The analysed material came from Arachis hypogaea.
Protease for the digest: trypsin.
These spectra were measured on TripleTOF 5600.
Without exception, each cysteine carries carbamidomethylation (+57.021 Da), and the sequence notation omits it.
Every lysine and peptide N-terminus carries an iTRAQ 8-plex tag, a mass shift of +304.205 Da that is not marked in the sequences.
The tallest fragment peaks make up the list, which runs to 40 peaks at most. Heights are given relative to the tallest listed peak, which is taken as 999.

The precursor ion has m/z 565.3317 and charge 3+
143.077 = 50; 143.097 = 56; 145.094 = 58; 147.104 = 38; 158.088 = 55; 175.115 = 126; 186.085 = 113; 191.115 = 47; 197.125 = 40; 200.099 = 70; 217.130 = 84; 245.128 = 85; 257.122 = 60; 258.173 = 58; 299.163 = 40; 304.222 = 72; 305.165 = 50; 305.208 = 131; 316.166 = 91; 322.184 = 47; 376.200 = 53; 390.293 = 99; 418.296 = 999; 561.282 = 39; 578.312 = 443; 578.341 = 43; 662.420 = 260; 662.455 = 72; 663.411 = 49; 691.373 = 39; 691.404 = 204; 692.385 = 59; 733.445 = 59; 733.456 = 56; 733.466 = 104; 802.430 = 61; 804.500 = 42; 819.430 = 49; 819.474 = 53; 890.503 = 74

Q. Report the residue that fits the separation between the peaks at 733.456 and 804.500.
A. The spacing of 71.044 matches alanine (A), whose residue mass is 71.037.

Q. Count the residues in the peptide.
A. It has 13 residues.

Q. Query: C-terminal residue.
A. Arginine (R)

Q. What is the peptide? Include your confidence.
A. LPFAAAQIGQAFR (prob. 99%)

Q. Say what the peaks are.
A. 322.184 (y2); 578.312 (y5); 418.296 (b1); 662.420 (b3); 733.456 (b4); 804.500 (b5); 305.165 (y2-NH3); 376.200 (y3-NH3); 561.282 (y5-NH3); 802.430 (y7-NH3); 245.128 (internal PF); 316.166 (internal PFA)

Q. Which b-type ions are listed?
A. b1, b3, b4 and b5.

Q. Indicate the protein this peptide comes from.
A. glycine--tRNA ligase (Ahy_B01g051710, A0A445AMK7), residues 126 to 138 (shared; other genes: 2).

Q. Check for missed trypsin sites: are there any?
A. None present.